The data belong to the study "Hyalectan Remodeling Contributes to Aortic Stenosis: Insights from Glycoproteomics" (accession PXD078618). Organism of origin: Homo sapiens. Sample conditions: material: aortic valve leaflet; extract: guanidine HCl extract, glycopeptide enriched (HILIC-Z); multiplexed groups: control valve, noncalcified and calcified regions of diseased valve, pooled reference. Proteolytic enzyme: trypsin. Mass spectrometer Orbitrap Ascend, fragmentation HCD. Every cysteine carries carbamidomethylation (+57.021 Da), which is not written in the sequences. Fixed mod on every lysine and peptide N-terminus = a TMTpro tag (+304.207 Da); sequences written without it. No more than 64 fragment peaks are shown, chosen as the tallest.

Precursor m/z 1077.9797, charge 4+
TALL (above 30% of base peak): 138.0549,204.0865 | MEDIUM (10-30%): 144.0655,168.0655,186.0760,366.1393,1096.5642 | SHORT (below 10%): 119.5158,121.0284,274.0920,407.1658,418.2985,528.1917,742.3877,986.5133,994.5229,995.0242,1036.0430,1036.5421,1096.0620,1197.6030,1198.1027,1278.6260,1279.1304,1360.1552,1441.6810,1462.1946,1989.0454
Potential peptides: unassigned